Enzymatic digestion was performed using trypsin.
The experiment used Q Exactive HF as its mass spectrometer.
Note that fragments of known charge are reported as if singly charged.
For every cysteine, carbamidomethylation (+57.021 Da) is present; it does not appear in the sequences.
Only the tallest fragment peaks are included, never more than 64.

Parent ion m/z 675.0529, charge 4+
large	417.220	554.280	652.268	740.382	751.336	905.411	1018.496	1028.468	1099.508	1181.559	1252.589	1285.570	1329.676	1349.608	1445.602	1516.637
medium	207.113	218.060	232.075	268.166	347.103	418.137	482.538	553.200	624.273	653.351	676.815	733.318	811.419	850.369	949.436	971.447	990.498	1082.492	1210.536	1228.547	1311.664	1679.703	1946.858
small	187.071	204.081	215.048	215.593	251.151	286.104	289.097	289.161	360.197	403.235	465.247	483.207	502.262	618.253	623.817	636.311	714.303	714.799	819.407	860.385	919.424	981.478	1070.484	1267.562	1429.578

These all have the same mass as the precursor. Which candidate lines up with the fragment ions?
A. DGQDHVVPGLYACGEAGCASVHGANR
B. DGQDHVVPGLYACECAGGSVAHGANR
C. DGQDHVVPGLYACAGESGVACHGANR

A.

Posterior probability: 99%
Peak annotations: 289.161 y2 +NR, 360.197 y3 +A, 417.220 y4 +G, 554.280 y5 +H, 653.351 y6 +V, 740.382 y7 +S, 811.419 y8 +A, 971.447 y9 +C, 1028.468 y10 +G, 1099.508 y11 +A, 1228.547 y12 +E, 1285.570 y13 +G, 1445.602 y14 +C, 482.538 y14^3, 1516.637 y15 +A, 1679.703 y16 +Y, 1946.858 y19 +PGL, 553.200 b5, 652.268 b6 +V, 751.336 b7 +V, 905.411 b9 +PG, 1018.496 b10 +L, 1181.559 b11 +Y, 1252.589 b12 +A, 1210.536 y12-H2O, 1267.562 y13-H2O, 714.303 y14-H2O^2, 624.273 a6, 990.498 a10, 187.071 GE internal, 204.081 AC-CO internal, 218.060 CG internal, 232.075 AC internal, 268.166 PGL internal, 289.097 ACG internal, 347.103 CGE internal, 418.137 ACGE internal, 502.262 PGLYA internal, 714.799 y14-H2O^2+i